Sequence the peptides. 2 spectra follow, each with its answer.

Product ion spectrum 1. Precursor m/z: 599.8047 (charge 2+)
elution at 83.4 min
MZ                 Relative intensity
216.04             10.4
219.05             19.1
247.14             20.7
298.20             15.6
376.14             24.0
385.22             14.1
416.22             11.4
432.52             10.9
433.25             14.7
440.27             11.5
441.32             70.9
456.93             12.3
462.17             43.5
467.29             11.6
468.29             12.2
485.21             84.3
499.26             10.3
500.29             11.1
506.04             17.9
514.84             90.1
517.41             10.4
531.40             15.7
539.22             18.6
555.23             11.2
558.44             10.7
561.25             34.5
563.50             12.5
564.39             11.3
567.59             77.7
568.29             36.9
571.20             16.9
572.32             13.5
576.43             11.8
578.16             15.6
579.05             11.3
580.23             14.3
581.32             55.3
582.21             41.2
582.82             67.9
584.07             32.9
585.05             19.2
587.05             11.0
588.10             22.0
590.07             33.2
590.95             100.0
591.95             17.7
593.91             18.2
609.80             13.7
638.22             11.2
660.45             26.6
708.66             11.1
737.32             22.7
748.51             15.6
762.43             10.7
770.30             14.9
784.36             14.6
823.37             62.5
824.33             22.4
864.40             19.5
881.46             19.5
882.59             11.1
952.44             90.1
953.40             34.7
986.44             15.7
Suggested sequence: M[Oxidation]VEYVVSLDK (very strong)
Precursor neutral mass: 1197.595 Da
What each peak is: 462.17: y4 | 561.25: y5 +V | 660.45: y6 +V | 823.37: y7 +Y | 952.44: y8 +E | 247.14: b2 +M[Oxidation]V | 376.14: b3 +E | 539.22: b4 +Y | 638.22: b5 +V | 737.32: b6 +V | 219.05: a2 | 590.95: precursor-18^2 | 953.40: y8 13C

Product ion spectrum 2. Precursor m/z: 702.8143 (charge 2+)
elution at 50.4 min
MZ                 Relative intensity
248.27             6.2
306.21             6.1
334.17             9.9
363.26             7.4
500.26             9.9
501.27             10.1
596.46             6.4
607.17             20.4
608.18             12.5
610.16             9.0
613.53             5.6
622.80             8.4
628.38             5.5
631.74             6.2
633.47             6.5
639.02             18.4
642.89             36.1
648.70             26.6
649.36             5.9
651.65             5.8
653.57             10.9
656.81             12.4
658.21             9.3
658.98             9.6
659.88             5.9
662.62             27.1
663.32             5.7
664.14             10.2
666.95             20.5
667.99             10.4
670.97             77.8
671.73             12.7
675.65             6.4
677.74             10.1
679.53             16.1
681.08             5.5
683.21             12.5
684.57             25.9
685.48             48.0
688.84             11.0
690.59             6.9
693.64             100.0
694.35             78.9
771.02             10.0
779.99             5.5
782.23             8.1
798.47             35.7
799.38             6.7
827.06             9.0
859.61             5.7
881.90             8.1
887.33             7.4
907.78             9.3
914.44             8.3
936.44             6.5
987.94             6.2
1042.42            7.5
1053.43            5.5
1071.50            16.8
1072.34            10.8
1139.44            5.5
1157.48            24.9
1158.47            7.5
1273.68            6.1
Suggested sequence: M[Oxidation]WGTDGQLHDTK (very strong)
Precursor neutral mass: 1403.614 Da
What each peak is: 248.27: y2 +TK | 500.26: y4 +HD | 613.53: y5 +L | 798.47: y7 +GQ | 1071.50: y10 +GTD | 334.17: b2 +M[Oxidation]W | 607.17: b5 +GTD | 664.14: b6 +G | 1042.42: b9 +QLH | 1157.48: b10 +D | 1053.43: y10-18 | 887.33: b8-18 | 1139.44: b10-18 | 306.21: a2 | 693.64: precursor-18^2 | 799.38: y7 13C | 1072.34: y10 13C | 1158.47: b10 13C

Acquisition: Digestion: trypsin. Instrument and fragmentation method: LTQ Orbitrap Velos, CID. Low-resolution MS/MS; allow 0.5 m/z on fragment masses.